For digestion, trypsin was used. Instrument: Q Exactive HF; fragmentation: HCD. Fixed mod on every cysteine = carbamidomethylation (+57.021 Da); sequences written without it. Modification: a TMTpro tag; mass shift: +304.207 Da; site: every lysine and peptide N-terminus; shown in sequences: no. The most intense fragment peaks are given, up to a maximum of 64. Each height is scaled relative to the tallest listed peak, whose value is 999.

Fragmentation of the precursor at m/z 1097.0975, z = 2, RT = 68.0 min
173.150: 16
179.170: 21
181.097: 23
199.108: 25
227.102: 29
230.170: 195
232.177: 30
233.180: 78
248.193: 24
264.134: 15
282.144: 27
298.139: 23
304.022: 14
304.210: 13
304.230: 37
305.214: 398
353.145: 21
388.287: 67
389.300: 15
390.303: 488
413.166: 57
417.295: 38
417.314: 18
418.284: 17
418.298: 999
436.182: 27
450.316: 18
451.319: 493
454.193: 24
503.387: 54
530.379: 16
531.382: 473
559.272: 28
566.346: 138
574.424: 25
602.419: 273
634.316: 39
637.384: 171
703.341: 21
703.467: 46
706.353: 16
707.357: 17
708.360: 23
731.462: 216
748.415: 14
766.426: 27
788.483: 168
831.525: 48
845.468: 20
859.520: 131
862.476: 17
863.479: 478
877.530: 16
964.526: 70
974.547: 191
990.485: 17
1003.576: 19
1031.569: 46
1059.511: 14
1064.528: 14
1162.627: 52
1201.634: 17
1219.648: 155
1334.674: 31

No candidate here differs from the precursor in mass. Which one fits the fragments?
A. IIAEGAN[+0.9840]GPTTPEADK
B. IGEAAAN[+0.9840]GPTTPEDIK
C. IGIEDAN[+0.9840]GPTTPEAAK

A. Matched b and y ions per candidate: 17 for A, 2 for B and 2 for C.

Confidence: 99%
Assigned peaks:
mz,ion
181.097,internal-PT-H2O
199.108,internal-PT
227.102,internal-PE
298.139,internal-PEA
305.214,whole tag
390.303,a1
413.166,internal-PEAD
418.298,b1
451.319,y1
503.387,a2
531.382,b2
566.346,y2
574.424,a3
602.419,b3
637.384,y3
703.467,a4
731.462,b4
748.415,y4-H2O
766.426,y4
788.483,b5
831.525,a6
845.468,y5-H2O
859.520,b6
863.479,y5
964.526,y6
974.547,b7
1003.576,a8
1031.569,b8
1162.627,y8
1201.634,y9-H2O
1219.648,y9
1334.674,y10